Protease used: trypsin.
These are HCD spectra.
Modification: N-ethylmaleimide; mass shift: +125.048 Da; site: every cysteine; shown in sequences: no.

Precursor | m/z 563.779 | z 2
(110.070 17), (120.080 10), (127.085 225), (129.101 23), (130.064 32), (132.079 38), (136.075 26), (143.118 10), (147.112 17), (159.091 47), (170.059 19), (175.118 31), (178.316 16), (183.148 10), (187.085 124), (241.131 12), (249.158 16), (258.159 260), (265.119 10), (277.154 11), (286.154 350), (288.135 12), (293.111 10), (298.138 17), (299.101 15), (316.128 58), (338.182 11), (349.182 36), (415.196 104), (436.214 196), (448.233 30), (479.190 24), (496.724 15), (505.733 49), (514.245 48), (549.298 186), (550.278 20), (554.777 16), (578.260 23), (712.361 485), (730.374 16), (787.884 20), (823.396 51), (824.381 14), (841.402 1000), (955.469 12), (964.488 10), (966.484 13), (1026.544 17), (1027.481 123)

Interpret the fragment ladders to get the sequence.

The neutral mass calculated from the precursor m/z 563.779 and charge 2+ is 1125.543 Da.

Start at 19.018 (water plus a proton) and follow the y series from the C-terminus:
y1 175.118: +156.100 = R
y3 349.182: +174.064 = maybe S + S
y4 436.214: +87.032 = S
y5 549.298: +113.084 = L/I
y6 712.361: +163.063 = Y
y7 841.402: +129.041 = E
y8 1027.481: +186.079 = W
Last y ion to MH+: 99.07 = V

With a proton (1.007) as the starting point, the b ladder from the N-terminus reads:
b2 286.154: +285.147 = perhaps E + R, or V + W (order unknown)
b3 415.196: +129.042 = E
b4 578.260: +163.064 = Y

These steps get as far as VWEYLS[174.064 Da]R, leaving the gaps open. Leu and Ile weigh the same, so both are written L.

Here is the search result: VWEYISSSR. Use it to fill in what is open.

174.064 = SS (calculated 174.064)
Total: 1125.545 Da calculated, 1125.543 Da from the precursor.

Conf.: 0.99
Explained peaks:
136.075,imm(Y)
159.091,imm(W)
175.118,y1
249.158,int YI-CO
258.159,a2
265.119,int EY-CO
277.154,int YI
286.154,b2
288.135,int WE-CO
293.111,int EY
316.128,int WE
349.182,y3
415.196,b3
436.214,y4
479.190,int WEY
505.733,y8-NH3²⁺
514.245,y8²⁺
549.298,y5
554.777,precursor-H2O²⁺
578.260,b4
712.361,y6
823.396,y7-H2O
824.381,y7-NH3
841.402,y7
1027.481,y8